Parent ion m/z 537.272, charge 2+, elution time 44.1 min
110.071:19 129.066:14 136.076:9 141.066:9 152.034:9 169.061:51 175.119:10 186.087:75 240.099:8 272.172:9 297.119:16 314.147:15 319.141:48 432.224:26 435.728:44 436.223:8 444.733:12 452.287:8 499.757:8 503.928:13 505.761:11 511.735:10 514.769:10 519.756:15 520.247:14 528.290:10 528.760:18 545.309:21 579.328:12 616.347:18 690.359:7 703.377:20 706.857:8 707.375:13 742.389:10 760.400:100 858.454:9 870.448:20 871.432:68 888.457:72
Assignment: GQQGSALLHY, 0.99
Modifications: none | Molecular formula: C47H72N14O15 | Calculated mass: 1072.5302 Da | Explained intensity: 77%
Peak labels: H immonium at 110.07, Y immonium at 136.08, b2-NH3 at 169.06, b2 at 186.09, b3-NH3 at 297.12, b3 at 314.15, y2 at 319.14, y3 at 432.22, y8-H2O^2 at 435.73, y8-NH3^2 at 436.22, y8^2 at 444.73, y9-H2O^2 at 499.76, prec-NH3^2 at 528.76, y4 at 545.31, y5 at 616.35, y6 at 703.38, y7-H2O at 742.39, y7 at 760.40, y8-H2O at 870.45, y8-NH3 at 871.43, y8 at 888.46

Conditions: The study's record names Yarrowia lipolytica and Rhodotorula toruloides. Digestion was done with trypsin. Fragmentation was carried out by HCD.